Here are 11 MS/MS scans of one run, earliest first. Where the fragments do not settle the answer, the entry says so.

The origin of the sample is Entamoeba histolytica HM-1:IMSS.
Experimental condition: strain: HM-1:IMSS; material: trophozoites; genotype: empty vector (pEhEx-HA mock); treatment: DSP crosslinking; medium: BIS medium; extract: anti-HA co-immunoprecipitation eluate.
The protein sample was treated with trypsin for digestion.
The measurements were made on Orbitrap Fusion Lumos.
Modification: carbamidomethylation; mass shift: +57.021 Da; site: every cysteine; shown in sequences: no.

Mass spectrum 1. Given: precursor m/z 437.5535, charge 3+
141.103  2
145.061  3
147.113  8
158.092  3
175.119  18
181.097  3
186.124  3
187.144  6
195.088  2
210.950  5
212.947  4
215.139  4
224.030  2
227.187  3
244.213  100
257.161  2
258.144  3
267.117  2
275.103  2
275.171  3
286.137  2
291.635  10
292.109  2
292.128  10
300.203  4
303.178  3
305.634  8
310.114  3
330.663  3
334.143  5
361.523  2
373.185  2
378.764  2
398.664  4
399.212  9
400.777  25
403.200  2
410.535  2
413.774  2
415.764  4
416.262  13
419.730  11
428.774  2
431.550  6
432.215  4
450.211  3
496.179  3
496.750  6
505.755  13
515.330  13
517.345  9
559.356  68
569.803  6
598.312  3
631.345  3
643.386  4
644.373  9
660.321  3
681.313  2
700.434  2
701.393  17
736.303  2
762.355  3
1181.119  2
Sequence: N[Deamidated]GKGDHGEVLQR, firm
Modified residues: deamidation on N1; Error: +0.9 ppm; Bonds covered: 10 of 11
Peak labels: 175.12 y_1, 303.18 y_2, 416.26 y_3, 515.33 y_4, 644.37 y_5, 701.39 y_6, 419.73 y_7++, 505.76 y_9++, 569.80 y_10++, 598.31 y_11++, 399.21 y_11+++, 305.63 b_6++, 334.14 b_7++, 398.66 b_8++, 158.09 y_1-NH3, 496.75 y_9-H2O++, 145.06 a_2, 431.55 precursor-H2O+++, 310.11 internal GDH

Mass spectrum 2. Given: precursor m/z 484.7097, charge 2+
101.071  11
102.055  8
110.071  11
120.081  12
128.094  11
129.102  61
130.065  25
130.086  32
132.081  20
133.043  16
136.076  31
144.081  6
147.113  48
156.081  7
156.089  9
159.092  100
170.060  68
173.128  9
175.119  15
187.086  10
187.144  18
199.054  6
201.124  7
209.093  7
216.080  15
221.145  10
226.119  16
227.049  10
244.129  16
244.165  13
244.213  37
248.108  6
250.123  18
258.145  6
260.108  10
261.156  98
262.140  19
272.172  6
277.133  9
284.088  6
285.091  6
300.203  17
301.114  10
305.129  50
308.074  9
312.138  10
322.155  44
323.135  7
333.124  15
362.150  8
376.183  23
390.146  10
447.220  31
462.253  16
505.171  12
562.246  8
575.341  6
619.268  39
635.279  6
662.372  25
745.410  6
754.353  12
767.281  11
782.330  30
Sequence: WYGDAN[Deamidated]NK, tentative; alternatively WYGDANN[Deamidated]K, tentative
Peak labels, assuming the first: 147.11 y_1, 261.16 y_2, 376.18 y_3, 447.22 y_4, 562.25 y_5, 619.27 y_6, 782.33 y_7, 129.10 y_1-H2O, 130.09 y_1-NH3, 244.13 y_2-NH3, 322.16 a_2, 301.11 internal AN[Deamidated]N, 136.08 immonium Y, 159.09 immonium W

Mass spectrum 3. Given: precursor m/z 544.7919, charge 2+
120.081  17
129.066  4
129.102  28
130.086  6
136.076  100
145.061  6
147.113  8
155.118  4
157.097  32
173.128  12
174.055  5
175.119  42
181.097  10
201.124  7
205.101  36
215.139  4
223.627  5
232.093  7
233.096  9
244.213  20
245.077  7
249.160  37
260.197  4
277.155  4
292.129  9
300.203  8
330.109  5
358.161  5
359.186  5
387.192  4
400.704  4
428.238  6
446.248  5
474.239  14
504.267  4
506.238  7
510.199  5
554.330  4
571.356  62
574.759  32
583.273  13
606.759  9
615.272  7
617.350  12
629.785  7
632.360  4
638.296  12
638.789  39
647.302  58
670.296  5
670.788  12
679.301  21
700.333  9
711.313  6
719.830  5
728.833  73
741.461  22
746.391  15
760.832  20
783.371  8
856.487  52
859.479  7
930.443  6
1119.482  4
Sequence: TMN[Deamidated]GLPVTVR, firm
Modified residues: deamidation on N3; Error: -0.3 ppm; Bonds covered: 4 of 9
Peak labels: 175.12 y_1, 571.36 y_5, 741.46 y_7, 856.49 y_8, 233.10 b_2, 554.33 y_5-NH3, 330.11 b_3-H2O, 205.10 a_2

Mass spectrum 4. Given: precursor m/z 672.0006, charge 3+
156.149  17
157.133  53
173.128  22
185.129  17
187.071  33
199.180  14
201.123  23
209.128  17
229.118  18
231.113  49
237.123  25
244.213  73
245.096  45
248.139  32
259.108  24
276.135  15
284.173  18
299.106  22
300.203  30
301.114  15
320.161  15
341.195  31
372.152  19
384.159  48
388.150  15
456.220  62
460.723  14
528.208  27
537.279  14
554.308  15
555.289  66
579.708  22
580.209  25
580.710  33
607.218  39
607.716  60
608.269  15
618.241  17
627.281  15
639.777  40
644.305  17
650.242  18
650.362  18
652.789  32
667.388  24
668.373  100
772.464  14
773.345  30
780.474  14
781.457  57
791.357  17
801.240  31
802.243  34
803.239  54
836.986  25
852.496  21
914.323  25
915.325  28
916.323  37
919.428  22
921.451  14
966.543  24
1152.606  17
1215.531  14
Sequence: QFEGTVEAGENAIIVN[Deamidated]GHK, firm
Modified residues: deamidation on N16; Error: -0.2 ppm; Bonds covered: 12 of 18
Peak labels: 284.17 y_2, 341.20 y_3, 456.22 y_4, 555.29 y_5, 668.37 y_6, 781.46 y_7, 852.50 y_8, 966.54 y_9, 1152.61 y_11, 537.28 y_16+++, 276.14 b_2, 791.36 b_7, 259.11 b_2-NH3, 388.15 b_3-NH3, 644.31 b_6-H2O, 773.35 b_7-H2O, 1215.53 b_12-H2O, 248.14 a_2, 301.11 internal GEN, 372.15 internal AGEN

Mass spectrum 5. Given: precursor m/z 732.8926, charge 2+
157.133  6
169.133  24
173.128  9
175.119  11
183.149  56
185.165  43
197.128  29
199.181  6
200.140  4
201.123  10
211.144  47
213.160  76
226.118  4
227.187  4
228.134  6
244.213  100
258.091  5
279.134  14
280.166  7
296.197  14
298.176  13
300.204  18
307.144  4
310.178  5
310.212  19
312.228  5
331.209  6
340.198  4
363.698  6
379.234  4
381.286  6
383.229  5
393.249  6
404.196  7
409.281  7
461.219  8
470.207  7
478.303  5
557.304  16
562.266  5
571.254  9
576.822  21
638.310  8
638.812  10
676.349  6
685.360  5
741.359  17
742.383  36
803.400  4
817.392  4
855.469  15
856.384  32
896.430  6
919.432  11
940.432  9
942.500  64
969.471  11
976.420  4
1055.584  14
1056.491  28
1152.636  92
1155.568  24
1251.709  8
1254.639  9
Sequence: LPVVSIN[Deamidated]GLTCYK, firm
Modified residues: deamidation on N7; Error: +0.8 ppm; Bonds covered: 10 of 12
Peak labels: 310.18 y_2, 470.21 y_3, 571.25 y_4, 741.36 y_6, 856.38 y_7, 969.47 y_8, 1155.57 y_10, 1254.64 y_11, 676.35 y_12++, 211.14 b_2, 310.21 b_3, 409.28 b_4, 478.30 b_5-H2O, 183.15 a_2, 381.29 a_4, 296.20 internal PVV, 383.23 internal PVVS

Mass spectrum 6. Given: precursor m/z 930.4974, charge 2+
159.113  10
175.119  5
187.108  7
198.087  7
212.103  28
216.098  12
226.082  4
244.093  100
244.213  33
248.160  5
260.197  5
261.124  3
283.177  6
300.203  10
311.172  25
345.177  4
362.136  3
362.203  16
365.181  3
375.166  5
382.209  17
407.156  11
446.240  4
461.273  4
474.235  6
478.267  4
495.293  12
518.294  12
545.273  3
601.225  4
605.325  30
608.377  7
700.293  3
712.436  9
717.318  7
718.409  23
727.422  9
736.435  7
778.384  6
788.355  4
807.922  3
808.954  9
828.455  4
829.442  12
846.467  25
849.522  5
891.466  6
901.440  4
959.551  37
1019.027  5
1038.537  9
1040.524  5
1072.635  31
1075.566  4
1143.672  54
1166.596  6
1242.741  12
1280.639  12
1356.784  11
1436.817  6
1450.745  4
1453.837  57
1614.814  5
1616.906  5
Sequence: N[Deamidated]QYPNVALLQISGVNTK, good; alternatively NQ[Deamidated]YPNVALLQISGVNTK, speculative
Modified residues: deamidation on N1; Error: +0.7 ppm; Bonds covered: 14 of 16
Peak labels, assuming the first: 248.16 y_2, 362.20 y_3, 461.27 y_4, 518.29 y_5, 605.33 y_6, 718.41 y_7, 846.47 y_8, 959.55 y_9, 1072.64 y_10, 1143.67 y_11, 1242.74 y_12, 1356.78 y_13, 1453.84 y_14, 727.42 y_14++, 1616.91 y_15, 808.95 y_15++, 244.09 b_2, 407.16 b_3, 717.32 b_6, 788.36 b_7, 901.44 b_8, 345.18 y_3-NH3, 828.46 y_8-H2O, 829.44 y_8-NH3, 1436.82 y_14-NH3, 226.08 b_2-H2O, 601.23 b_5-NH3, 700.29 b_6-NH3, 216.10 a_2, 212.10 internal PN, 261.12 internal YP, 311.17 internal PNV, 375.17 internal YPN, 382.21 internal PNVA, 474.24 internal YPNV, 495.29 internal PNVAL, 608.38 internal PNVALL

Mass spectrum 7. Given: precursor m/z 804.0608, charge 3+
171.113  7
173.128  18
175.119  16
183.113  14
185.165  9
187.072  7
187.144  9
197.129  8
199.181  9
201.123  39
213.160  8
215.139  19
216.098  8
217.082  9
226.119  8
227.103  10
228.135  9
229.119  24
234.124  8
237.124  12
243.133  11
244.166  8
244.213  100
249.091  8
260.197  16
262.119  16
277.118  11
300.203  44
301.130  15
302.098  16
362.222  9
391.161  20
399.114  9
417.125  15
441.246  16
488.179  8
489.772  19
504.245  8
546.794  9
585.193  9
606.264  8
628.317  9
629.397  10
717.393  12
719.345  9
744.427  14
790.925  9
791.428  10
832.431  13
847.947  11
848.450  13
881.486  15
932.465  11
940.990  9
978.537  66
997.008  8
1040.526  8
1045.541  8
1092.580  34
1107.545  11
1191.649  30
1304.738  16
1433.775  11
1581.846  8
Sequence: IDN[Deamidated]GEWNFEIVNPHDAANLIK, good
Modified residues: deamidation on N3; Error: +0.2 ppm; Bonds covered: 15 of 20
Peak labels: 260.20 y_2, 187.14 y_3++, 244.17 y_4++, 629.40 y_6, 744.43 y_7, 881.49 y_8, 441.25 y_8++, 978.54 y_9, 489.77 y_9++, 1092.58 y_10, 546.79 y_10++, 1191.65 y_11, 1304.74 y_12, 1433.78 y_13, 717.39 y_13++, 790.93 y_14++, 847.95 y_15++, 940.99 y_16++, 229.12 b_2, 932.47 y_16-NH3++, 201.12 a_2, 185.17 internal IV-CO, 187.07 internal GE, 213.16 internal IV, 215.14 internal EI-CO, 228.14 internal NL, 234.12 internal NF-CO, 243.13 internal EI, 262.12 internal NF, 277.12 internal FE, 301.13 internal WN, 302.10 internal N[Deamidated]GE, 391.16 internal NFE, 417.13 internal DN[Deamidated]GE, 488.18 internal N[Deamidated]GEW, 504.25 internal NFEI, 606.26 internal PHDAAN, 791.43 y_14++ iso1, 848.45 y_15++ iso1

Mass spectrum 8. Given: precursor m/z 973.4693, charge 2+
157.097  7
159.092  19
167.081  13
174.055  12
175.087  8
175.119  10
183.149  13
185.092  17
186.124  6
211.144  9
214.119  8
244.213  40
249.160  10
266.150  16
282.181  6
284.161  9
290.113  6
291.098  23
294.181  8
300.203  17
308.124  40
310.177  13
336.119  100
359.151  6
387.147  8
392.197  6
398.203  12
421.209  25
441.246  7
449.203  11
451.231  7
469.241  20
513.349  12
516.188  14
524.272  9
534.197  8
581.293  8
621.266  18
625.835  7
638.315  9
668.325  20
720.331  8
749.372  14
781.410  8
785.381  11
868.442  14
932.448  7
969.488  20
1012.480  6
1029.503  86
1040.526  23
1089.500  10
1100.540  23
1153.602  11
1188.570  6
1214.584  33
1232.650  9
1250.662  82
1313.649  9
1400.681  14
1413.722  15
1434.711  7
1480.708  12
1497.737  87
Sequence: N[Deamidated]GYIPSVNAPFFNDVYK, good
Modified residues: deamidation on N1; Error: -0.9 ppm; Bonds covered: 12 of 16
Peak labels: 310.18 y_2, 524.27 y_4, 638.32 y_5, 785.38 y_6, 932.45 y_7, 1029.50 y_8, 1100.54 y_9, 1214.58 y_10, 1313.65 y_11, 1400.68 y_12, 1497.74 y_13, 749.37 y_13++, 336.12 b_3, 449.20 b_4, 1012.48 y_8-NH3, 1480.71 y_13-NH3, 308.12 a_3, 421.21 a_4, 157.10 internal PS-CO, 167.08 internal PS-H2O, 183.15 internal IP-CO, 185.09 internal PS, 186.12 internal VN-CO, 211.14 internal IP, 214.12 internal VN, 266.15 internal PSV-H2O, 284.16 internal PSV, 392.20 internal PFF, 398.20 internal PSVN, 469.24 internal PSVNA, 621.27 internal PFFND, 720.33 internal PFFNDV

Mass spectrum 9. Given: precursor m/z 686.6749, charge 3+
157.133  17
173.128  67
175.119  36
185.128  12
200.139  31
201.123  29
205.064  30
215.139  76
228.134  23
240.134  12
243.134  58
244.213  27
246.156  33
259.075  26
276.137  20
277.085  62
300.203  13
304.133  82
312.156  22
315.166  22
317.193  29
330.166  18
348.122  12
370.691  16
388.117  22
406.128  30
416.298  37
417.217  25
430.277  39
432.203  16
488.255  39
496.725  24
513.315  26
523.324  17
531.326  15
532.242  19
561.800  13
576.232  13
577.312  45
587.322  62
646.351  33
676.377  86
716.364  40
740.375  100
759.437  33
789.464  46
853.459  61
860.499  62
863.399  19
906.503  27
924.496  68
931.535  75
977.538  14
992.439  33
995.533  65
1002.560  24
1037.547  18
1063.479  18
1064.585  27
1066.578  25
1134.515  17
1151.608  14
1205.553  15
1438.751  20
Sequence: MGVLAVEM[Dioxidation]EAAALYM[Oxidation]IAAR, fair; alternatively M[Dioxidation]GVLAVEMEAAALYM[Oxidation]IAAR, speculative
Peak labels, assuming the first: 175.12 y_1, 246.16 y_2, 317.19 y_3, 430.28 y_4, 577.31 y_5, 740.38 y_6, 370.69 y_6++, 853.46 y_7, 924.50 y_8, 995.53 y_9, 1066.58 y_10, 863.40 b_8, 992.44 b_9, 1063.48 b_10, 1134.52 b_11, 1205.55 b_12, 513.32 y_5-CH4SO, 676.38 y_6-CH4SO, 789.46 y_7-CH4SO, 860.50 y_8-CH4SO, 931.54 y_9-CH4SO

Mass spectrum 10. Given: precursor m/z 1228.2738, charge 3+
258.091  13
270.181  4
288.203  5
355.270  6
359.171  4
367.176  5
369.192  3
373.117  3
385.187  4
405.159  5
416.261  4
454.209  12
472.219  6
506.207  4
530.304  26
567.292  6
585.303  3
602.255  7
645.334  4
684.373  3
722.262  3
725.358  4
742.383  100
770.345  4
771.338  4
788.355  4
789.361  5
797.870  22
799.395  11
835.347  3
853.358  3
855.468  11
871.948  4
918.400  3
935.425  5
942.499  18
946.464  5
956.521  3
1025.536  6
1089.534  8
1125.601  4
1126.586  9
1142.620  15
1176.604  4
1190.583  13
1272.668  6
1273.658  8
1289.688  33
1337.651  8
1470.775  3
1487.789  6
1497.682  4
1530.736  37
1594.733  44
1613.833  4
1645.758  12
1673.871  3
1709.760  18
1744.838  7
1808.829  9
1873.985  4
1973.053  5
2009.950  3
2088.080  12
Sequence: LKLPFNNESVFPTWSIVDPCFTM[Oxidation]SLPDNQIR at M+1, firm
Modified residues: oxidation on M23; Bonds covered: 20 of 30
Peak labels: 288.20 y_2, 416.26 y_3, 530.30 y_4, 645.33 y_5, 742.38 y_6, 855.47 y_7, 942.50 y_8, 1089.53 y_9, 1190.58 y_10, 1337.65 y_11, 1497.68 y_12, 1594.73 y_13, 797.87 y_13++, 1709.76 y_14, 1808.83 y_15, 355.27 b_3, 956.52 b_8, 1142.62 b_10, 1289.69 b_11, 1487.79 b_13, 1673.87 b_14, 1873.99 b_16, 1973.05 b_17, 2088.08 b_18, 725.36 y_6-NH3, 1126.59 y_10-CH4SO, 1273.66 y_11-CH4SO, 1530.74 y_13-CH4SO, 789.36 y_13-NH3++, 1645.76 y_14-CH4SO, 1744.84 y_15-CH4SO, 1025.54 b_9-H2O, 1125.60 b_10-NH3, 1272.67 b_11-NH3, 1470.78 b_13-NH3, 871.95 b_15-H2O++, 258.09 internal PC, 359.17 internal PFN, 367.18 internal PTW-H2O, 373.12 internal DPC, 385.19 internal PTW, 405.16 internal PCF, 472.22 internal PTWS, 506.21 internal PCFT, 585.30 internal PTWSI, 602.26 internal PFNNE, 684.37 internal PTWSIV

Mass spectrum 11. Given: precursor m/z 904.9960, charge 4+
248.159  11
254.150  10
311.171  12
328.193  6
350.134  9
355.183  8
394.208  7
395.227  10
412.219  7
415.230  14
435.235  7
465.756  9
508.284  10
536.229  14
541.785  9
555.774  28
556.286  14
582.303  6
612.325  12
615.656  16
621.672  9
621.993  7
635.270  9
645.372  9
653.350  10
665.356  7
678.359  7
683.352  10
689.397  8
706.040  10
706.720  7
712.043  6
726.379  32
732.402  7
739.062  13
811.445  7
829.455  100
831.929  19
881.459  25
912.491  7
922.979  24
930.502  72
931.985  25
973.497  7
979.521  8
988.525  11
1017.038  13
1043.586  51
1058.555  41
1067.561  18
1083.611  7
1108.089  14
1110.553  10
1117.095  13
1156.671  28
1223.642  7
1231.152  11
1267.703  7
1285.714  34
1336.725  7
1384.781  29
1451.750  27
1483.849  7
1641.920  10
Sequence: YAN[Deamidated]GEVKPIHILDPNVTLGTVVELLTPSHLFTK, good
Modified residues: deamidation on N3; Error: -0.1 ppm; Bonds covered: 23 of 32
Peak labels: 248.16 y_2, 395.23 y_3, 645.37 y_5, 732.40 y_6, 829.46 y_7, 415.23 y_7++, 930.50 y_8, 465.76 y_8++, 1043.59 y_9, 1156.67 y_10, 1285.71 y_11, 1384.78 y_12, 1483.85 y_13, 1641.92 y_15, 1083.61 y_20++, 350.13 b_3, 635.27 b_6, 973.50 b_9, 1110.55 b_10, 1223.64 b_11, 612.33 b_11++, 1336.73 b_12, 1451.75 b_13, 726.38 b_13++, 831.93 b_15++, 881.46 b_16++, 931.99 b_17++, 988.53 b_18++, 1017.04 b_19++, 678.36 b_19+++, 1067.56 b_20++, 712.04 b_20+++, 1117.10 b_21++, 1231.15 b_23++, 811.45 y_7-H2O, 912.49 y_8-H2O, 1267.70 y_11-H2O, 922.98 b_17-H2O++, 979.52 b_18-H2O++, 1058.56 b_20-H2O++, 1108.09 b_21-H2O++, 311.17 internal PNV, 412.22 internal PNVT, 435.24 internal PSHL, 582.30 internal PSHLF, 683.35 internal PSHLFT, 689.40 internal PIHILD